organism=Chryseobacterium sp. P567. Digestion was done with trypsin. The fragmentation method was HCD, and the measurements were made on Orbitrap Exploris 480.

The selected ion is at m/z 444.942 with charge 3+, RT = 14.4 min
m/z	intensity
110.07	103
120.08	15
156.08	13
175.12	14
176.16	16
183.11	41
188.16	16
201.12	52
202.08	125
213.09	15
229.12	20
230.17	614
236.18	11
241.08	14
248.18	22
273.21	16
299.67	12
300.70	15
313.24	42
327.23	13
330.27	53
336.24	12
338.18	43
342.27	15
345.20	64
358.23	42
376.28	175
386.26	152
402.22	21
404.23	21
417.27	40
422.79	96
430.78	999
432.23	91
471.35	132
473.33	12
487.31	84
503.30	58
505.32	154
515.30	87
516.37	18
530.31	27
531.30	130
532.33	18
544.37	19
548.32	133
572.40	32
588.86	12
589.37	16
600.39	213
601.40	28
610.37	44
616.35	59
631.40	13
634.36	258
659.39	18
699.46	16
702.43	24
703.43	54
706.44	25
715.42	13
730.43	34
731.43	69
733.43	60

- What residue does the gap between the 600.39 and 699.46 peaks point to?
  For a gap of 99.07, the match is valine (V), with residue mass 99.07.

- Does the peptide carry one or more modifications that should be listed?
  Yes, record a TMT 6/10/11-plex tag on K2 and a TMT 6/10/11-plex tag on K7.

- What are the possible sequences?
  {"IK[TMT6plex]EVEEK[TMT6plex]": 0.99}

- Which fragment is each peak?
  230.17 -> tag ion, 236.18 -> b2 2+, 300.70 -> b3 2+, 376.28 -> y1, 471.35 -> b2, 487.31 -> y2-H2O, 505.32 -> y2, 572.40 -> a3, 600.39 -> b3, 610.37 -> y6 2+, 616.35 -> y3-H2O, 634.36 -> y3, 699.46 -> b4, 715.42 -> y4-H2O, 733.43 -> y4

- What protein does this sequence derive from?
  HD domain-containing protein (EG352_09830, A0AAD0YVH7, Chryseobacterium indologenes), residues 401 to 407 (shared; other genes: 3).